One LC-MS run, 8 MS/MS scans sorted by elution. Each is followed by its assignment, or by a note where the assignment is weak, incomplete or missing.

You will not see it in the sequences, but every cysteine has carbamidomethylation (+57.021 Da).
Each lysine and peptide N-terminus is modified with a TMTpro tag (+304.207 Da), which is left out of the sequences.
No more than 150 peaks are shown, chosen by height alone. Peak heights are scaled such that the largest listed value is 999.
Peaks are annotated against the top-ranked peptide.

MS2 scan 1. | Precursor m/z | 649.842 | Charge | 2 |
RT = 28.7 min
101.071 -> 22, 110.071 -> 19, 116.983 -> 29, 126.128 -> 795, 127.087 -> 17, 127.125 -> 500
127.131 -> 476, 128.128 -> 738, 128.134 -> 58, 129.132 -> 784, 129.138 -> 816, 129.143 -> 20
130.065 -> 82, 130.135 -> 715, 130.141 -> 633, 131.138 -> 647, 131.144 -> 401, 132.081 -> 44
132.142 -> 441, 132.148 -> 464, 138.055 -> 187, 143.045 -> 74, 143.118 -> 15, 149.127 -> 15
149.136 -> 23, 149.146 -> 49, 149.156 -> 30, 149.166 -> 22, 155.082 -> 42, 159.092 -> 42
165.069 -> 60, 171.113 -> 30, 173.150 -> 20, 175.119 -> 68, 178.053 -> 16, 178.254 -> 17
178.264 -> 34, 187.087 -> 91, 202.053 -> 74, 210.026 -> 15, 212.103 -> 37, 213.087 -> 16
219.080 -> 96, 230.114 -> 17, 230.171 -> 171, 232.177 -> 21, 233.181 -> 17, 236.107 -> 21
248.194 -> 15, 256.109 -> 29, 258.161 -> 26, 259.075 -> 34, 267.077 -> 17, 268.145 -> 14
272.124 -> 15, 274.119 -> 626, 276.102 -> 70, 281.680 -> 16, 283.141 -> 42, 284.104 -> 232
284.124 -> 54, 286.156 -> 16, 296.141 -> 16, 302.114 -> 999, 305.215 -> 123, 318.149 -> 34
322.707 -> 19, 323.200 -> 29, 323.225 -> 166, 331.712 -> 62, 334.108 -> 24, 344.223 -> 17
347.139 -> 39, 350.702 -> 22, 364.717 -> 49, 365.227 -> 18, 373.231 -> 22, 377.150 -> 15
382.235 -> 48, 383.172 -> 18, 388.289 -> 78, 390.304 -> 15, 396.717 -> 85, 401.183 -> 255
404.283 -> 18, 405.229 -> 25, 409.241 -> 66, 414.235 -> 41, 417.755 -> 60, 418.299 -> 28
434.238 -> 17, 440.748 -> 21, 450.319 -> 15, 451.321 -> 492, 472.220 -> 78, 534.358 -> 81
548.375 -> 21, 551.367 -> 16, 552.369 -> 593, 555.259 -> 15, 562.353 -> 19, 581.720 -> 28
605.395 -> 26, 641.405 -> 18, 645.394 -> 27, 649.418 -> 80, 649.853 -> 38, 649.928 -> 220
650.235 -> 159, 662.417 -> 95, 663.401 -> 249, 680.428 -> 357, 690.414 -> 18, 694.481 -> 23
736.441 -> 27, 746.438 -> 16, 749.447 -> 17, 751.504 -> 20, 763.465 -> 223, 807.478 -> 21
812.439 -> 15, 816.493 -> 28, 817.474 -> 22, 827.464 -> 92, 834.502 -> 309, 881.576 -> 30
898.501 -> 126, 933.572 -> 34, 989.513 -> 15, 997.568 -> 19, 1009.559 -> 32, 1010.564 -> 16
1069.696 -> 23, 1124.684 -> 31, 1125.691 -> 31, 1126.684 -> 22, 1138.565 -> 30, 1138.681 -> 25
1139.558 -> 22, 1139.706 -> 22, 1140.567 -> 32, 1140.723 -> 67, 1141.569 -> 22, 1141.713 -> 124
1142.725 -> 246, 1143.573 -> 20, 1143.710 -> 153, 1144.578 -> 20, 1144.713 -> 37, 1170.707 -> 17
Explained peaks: no assignments
Sequence: no peptide assigned

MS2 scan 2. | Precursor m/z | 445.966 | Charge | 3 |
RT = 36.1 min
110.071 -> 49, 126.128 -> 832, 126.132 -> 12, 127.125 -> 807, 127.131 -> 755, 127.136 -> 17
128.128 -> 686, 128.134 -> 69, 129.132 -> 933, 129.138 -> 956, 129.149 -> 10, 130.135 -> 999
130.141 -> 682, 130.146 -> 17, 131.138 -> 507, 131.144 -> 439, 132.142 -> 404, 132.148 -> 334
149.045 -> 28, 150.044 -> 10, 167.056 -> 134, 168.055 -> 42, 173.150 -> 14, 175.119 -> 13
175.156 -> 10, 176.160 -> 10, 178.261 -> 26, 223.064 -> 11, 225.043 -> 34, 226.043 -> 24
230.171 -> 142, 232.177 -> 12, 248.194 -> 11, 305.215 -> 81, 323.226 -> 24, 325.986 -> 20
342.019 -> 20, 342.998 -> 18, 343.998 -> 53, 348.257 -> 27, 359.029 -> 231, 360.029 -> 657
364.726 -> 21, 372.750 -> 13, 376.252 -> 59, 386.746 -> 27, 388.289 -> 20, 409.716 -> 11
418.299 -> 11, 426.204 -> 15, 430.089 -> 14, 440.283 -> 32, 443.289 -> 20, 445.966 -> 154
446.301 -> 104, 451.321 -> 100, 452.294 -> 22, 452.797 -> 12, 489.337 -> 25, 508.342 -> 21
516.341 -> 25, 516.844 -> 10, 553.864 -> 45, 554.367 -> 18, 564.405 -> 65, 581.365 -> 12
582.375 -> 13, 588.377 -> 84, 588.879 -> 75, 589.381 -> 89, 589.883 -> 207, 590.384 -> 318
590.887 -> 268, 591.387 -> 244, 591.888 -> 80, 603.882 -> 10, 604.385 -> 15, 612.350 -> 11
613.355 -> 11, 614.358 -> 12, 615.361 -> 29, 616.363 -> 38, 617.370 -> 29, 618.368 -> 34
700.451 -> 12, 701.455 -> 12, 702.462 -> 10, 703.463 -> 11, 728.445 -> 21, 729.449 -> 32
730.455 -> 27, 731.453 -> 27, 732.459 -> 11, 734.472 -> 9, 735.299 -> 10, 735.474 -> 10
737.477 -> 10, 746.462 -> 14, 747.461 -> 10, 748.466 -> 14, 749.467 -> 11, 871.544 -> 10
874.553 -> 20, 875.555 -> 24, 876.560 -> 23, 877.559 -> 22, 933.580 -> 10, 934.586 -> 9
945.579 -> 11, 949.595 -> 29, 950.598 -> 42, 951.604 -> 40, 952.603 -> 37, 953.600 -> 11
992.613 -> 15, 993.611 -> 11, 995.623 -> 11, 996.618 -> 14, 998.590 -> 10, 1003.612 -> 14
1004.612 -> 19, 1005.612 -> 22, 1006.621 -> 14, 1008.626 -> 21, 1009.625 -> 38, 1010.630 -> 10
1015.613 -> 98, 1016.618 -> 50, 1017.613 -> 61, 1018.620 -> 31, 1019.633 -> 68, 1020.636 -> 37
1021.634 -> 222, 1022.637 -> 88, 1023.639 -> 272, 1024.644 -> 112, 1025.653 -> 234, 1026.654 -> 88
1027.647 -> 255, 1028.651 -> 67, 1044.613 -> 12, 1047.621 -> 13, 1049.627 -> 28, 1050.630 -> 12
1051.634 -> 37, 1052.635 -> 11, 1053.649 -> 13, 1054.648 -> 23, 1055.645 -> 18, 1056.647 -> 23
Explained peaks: no assignments
Sequence: unknown

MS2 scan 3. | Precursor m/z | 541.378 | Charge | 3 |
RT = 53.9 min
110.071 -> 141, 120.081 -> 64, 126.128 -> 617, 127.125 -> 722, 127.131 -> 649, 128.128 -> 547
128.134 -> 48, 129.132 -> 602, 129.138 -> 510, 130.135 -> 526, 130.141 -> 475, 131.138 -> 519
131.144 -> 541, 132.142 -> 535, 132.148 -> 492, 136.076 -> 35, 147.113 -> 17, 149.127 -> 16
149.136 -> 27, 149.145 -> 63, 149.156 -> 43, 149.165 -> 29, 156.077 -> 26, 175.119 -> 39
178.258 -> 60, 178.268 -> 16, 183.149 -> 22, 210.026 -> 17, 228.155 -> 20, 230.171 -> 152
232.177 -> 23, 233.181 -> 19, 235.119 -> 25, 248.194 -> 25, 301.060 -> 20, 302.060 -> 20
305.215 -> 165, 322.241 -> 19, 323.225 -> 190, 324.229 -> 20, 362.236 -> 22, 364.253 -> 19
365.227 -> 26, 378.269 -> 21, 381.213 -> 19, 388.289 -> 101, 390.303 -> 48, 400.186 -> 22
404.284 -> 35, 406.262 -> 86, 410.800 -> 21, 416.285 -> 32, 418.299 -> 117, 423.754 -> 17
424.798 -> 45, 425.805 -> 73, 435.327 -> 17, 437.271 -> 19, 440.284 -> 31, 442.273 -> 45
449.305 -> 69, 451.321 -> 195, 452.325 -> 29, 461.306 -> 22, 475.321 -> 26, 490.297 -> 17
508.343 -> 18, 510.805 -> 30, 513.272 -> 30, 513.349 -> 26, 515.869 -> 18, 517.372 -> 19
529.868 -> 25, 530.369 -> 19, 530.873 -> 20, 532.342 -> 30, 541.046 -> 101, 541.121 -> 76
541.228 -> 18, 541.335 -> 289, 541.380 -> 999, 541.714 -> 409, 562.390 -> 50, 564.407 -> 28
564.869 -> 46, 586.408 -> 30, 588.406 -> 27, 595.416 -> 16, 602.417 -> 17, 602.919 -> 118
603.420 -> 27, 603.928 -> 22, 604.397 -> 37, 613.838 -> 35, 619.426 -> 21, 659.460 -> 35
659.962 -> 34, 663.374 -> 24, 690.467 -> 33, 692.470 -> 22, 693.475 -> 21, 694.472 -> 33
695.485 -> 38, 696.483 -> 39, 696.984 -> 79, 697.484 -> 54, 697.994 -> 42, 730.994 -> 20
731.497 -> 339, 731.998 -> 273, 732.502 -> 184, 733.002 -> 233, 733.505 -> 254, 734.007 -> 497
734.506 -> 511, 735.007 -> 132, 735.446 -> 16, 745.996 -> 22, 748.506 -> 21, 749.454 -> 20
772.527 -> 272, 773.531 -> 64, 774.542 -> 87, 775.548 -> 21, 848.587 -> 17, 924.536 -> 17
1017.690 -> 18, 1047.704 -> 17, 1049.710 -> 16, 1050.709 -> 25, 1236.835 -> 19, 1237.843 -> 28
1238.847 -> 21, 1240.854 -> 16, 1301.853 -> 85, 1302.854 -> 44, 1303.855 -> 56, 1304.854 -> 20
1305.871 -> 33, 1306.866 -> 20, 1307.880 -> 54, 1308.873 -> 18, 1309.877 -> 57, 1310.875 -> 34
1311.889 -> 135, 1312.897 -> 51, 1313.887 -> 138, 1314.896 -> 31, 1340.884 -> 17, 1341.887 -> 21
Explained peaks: no assignments
Sequence: not identified

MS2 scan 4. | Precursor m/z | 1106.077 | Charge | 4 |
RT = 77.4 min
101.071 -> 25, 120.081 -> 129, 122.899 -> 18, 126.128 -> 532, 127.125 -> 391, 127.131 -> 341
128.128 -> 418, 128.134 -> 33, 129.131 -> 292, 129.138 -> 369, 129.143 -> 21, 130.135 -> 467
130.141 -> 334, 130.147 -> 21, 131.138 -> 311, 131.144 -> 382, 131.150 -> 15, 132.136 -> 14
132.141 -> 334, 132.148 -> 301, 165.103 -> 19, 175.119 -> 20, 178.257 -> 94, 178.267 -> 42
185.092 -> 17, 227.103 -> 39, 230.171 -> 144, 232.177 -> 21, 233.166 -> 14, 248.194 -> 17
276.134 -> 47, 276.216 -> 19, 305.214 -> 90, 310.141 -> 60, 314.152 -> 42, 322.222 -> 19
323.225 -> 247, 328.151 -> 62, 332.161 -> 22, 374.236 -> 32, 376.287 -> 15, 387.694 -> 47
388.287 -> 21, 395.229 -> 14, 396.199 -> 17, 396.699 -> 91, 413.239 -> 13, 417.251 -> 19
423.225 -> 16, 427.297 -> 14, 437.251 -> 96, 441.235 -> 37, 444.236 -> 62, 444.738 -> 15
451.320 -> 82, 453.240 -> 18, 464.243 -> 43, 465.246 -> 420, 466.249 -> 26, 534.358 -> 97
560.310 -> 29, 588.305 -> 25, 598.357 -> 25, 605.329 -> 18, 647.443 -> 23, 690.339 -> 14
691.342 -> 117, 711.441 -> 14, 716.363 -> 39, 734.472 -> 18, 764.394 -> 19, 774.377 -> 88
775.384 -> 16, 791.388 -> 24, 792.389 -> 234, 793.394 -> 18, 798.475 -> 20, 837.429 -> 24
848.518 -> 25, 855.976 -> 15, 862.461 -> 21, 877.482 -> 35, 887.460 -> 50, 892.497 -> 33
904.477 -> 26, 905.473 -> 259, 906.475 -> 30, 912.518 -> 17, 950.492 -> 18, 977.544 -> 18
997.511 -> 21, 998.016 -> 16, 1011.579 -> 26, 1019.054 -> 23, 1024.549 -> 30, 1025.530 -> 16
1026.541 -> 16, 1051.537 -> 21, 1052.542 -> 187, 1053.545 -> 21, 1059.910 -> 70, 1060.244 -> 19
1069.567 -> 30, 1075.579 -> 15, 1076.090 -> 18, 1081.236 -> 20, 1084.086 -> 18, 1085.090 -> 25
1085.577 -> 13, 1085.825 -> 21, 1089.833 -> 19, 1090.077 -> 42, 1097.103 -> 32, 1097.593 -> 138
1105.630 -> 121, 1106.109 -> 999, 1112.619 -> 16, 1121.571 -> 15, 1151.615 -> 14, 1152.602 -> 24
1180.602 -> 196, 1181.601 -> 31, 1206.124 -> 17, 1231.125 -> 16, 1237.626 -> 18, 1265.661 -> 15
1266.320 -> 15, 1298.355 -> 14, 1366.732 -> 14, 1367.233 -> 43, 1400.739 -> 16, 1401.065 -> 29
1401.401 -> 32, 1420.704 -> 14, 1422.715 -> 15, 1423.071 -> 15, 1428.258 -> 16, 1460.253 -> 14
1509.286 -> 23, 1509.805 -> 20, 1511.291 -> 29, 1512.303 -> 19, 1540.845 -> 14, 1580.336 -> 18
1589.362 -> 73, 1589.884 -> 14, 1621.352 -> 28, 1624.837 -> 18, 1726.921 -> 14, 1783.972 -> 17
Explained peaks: no assignments
Sequence: unassigned

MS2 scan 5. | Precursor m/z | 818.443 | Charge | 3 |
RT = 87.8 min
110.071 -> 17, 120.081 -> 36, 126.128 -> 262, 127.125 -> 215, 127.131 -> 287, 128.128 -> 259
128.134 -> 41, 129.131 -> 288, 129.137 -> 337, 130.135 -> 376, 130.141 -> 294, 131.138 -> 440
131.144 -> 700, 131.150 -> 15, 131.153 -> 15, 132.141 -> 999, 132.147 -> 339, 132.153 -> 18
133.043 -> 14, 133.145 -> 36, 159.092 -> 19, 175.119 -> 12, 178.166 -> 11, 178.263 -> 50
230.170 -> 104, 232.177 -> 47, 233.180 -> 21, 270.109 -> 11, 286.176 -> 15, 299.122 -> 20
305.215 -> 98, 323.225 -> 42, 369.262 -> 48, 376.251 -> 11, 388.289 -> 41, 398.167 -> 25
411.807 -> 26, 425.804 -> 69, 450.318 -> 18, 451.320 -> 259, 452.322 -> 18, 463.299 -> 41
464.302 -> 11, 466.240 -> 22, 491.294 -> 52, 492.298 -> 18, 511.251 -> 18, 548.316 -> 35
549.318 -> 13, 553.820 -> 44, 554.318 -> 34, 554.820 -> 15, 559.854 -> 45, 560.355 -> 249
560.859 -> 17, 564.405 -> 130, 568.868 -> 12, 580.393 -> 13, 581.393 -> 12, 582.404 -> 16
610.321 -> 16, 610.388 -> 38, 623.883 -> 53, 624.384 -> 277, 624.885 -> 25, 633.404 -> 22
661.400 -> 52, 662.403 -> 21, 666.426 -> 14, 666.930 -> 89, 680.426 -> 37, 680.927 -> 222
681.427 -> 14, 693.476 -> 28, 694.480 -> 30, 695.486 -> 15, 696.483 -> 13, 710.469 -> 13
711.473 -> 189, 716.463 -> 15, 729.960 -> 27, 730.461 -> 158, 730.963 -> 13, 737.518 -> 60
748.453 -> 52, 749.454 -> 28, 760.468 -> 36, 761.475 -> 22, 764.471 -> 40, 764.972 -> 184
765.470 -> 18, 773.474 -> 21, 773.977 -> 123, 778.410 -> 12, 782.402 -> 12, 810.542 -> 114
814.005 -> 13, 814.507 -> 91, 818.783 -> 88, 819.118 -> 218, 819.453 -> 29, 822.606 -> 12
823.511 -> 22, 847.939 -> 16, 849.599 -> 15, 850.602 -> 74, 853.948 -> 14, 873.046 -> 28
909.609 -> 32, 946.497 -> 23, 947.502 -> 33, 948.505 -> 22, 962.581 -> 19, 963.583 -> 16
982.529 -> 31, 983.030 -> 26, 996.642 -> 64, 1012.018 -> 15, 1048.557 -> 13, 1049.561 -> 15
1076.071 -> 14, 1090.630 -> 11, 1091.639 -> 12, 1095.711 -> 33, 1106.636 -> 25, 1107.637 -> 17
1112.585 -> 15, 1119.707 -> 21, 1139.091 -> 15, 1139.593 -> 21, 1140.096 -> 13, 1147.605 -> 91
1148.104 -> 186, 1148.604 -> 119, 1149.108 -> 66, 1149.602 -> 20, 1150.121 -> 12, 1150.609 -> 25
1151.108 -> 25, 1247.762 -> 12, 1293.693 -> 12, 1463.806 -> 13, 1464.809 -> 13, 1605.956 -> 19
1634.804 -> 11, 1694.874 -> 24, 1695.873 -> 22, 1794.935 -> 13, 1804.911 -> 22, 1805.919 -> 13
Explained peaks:
mz,ion
451.320,y1 +K
748.453,y4 +PAE
1106.636,y7 +MAR
553.820,y7++
491.294,b1 +W
548.316,b2 +G
661.400,b3 +L
760.468,b4 +V
1048.557,b7 +CAG
463.299,a1
633.404,a3
133.043,immonium C(cam)
159.092,immonium W
305.215,tag ion
126.128,tag reporter
127.125,tag reporter
127.131,tag reporter
128.128,tag reporter
128.134,tag reporter
129.131,tag reporter
129.137,tag reporter
130.135,tag reporter
130.141,tag reporter
131.138,tag reporter
131.144,tag reporter
131.150,tag reporter
132.141,tag reporter
132.147,tag reporter
132.153,tag reporter
133.145,tag reporter
452.322,y1 isotope
464.302,a1 isotope
492.298,b1 isotope
549.318,b2 isotope
554.318,y7++ isotope
554.820,y7++ 2nd isotope
662.403,b3 isotope
749.454,y4 isotope
761.475,b4 isotope
1049.561,b7 isotope
1107.637,y7 isotope
Sequence: WGLVCAGLADMARPAEK
Match confidence: 0.65
Close rivals: something unlisted [0.35]
Probable second peptide in the scan: KIPGDQIVSVVFIK, 3+, precursor 819.19. Ions: y2 564.405, y3 711.473, y4 810.542, b2 850.602, y5 909.609, y6 996.642, y7 1095.711, b5 1119.707, b6 1247.762, y12 1605.956

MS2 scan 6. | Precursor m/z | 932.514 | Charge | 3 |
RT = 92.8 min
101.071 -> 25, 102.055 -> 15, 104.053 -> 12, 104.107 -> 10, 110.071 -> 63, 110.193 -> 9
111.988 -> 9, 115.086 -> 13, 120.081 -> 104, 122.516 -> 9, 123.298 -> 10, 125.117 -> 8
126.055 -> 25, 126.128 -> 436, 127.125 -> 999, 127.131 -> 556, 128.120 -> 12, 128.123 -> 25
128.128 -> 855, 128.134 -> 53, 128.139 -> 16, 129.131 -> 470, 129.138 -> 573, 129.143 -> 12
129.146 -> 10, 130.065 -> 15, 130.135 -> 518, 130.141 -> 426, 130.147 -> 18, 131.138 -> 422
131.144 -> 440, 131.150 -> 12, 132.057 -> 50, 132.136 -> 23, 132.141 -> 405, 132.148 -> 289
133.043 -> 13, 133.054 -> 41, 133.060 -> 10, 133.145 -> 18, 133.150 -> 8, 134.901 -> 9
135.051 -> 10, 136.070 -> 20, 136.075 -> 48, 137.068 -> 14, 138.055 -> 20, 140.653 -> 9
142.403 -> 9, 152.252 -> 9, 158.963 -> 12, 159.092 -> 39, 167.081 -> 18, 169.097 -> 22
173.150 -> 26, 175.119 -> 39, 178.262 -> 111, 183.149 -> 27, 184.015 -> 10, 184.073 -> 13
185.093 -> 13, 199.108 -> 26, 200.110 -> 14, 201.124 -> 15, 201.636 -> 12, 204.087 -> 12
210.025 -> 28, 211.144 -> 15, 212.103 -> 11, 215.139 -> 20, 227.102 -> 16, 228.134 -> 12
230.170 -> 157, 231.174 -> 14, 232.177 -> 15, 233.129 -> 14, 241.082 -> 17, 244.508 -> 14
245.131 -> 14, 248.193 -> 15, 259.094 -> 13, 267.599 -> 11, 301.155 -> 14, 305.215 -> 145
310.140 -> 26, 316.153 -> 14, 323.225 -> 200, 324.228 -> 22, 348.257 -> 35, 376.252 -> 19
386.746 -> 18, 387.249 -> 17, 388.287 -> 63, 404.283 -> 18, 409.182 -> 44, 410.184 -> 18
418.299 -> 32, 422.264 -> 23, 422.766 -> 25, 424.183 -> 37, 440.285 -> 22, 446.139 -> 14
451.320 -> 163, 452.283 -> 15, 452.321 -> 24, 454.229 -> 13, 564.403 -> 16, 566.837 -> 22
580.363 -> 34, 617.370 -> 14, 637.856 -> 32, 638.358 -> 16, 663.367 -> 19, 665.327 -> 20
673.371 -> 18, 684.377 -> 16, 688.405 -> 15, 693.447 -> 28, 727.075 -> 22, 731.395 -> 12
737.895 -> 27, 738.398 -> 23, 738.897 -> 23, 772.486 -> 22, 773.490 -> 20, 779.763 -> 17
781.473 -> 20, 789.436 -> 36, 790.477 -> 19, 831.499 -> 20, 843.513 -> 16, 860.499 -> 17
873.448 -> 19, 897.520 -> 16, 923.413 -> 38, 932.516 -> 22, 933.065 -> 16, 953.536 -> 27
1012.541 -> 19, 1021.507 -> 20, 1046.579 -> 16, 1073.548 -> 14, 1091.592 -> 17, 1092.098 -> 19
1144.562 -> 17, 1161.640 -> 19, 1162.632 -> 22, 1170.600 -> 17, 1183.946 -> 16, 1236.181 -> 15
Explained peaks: no assignments
Sequence: unidentified

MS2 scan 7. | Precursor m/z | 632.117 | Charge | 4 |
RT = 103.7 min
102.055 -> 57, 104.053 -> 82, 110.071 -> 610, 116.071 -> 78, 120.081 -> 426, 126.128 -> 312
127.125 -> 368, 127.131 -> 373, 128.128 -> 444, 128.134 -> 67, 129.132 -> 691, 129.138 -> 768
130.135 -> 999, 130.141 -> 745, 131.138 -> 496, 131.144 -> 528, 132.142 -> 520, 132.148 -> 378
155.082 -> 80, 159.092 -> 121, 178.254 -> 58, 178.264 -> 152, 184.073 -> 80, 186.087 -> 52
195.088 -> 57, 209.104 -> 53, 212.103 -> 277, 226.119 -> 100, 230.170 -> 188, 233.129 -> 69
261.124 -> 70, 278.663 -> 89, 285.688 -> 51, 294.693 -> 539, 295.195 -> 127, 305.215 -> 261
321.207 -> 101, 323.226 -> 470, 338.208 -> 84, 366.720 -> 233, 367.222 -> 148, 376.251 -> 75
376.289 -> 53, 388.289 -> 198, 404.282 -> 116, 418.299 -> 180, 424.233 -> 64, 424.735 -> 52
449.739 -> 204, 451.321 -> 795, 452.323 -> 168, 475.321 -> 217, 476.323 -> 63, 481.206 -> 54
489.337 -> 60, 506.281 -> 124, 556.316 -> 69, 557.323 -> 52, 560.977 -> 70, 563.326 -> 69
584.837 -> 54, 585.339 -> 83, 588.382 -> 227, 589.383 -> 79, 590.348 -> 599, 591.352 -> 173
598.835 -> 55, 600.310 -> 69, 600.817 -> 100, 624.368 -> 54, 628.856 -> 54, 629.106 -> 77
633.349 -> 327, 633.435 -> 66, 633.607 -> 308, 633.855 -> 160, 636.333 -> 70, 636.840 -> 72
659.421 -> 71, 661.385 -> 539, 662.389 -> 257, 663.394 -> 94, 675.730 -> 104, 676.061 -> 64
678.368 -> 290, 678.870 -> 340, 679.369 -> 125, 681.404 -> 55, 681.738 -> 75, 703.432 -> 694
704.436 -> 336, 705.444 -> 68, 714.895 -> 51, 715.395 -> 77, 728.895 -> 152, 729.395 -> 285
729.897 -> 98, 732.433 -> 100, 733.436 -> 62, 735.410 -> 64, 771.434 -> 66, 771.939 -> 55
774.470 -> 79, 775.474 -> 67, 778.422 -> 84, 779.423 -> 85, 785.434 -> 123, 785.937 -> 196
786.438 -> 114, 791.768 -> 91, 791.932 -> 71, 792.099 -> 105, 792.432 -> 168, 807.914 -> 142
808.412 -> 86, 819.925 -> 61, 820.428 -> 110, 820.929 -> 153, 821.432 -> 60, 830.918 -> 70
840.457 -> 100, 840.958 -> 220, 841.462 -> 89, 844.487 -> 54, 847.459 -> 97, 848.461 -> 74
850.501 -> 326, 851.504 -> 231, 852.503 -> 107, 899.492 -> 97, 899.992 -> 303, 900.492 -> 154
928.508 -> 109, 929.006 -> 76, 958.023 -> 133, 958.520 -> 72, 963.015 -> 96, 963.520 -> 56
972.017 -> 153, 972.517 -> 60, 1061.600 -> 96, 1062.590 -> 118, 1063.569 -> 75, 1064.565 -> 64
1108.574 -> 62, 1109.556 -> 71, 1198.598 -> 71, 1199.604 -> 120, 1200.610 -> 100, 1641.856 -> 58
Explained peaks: no assignments
Sequence: no confident match

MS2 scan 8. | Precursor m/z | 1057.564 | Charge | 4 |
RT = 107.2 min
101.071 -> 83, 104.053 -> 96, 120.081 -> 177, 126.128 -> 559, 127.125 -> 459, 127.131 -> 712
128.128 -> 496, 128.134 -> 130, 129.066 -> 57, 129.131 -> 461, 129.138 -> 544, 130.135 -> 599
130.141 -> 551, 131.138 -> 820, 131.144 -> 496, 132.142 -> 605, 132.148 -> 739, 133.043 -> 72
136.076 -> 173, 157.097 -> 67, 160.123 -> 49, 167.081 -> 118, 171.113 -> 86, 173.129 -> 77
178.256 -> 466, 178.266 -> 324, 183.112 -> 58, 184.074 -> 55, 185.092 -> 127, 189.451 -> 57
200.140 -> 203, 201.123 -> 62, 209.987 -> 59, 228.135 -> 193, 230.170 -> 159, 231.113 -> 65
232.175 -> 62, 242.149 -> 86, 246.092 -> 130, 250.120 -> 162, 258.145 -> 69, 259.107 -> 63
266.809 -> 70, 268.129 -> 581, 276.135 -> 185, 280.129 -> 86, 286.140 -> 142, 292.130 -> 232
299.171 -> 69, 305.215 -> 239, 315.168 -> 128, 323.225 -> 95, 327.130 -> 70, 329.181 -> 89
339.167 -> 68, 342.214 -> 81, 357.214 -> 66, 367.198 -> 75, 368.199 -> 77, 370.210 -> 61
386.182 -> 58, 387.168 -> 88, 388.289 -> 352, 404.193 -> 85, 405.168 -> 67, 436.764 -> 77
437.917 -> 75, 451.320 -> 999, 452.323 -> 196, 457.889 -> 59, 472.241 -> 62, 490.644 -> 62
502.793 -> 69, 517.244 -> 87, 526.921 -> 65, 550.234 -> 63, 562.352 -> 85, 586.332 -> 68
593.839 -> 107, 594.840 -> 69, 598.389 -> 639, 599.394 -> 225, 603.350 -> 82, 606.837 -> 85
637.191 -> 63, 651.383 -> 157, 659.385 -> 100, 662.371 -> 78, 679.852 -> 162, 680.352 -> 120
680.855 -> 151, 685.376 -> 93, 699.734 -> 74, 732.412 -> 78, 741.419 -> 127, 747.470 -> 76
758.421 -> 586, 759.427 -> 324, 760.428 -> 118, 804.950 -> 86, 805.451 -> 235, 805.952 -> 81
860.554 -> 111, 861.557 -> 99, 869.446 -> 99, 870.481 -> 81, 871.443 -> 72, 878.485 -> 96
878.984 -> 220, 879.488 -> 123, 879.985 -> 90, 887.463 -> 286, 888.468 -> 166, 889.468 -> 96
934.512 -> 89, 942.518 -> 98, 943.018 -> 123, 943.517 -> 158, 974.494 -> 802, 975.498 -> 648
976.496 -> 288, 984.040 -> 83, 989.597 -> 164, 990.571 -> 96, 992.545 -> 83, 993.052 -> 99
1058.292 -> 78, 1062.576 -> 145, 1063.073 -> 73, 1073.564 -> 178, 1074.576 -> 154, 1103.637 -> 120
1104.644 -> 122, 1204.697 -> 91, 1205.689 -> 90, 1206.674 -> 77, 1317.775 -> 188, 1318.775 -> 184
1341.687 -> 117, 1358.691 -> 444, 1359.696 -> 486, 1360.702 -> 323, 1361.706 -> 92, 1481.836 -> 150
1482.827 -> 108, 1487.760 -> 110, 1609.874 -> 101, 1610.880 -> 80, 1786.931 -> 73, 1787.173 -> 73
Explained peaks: no assignments
Sequence: no peptide assigned

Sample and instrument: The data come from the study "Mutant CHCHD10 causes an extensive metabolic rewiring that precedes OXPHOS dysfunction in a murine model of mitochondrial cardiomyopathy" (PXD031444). The sample originates from Mus musculus. The sample: material: heart. Peptides were produced with trypsin as the protease. Fragmentation: HCD; instrument: Orbitrap Fusion Lumos.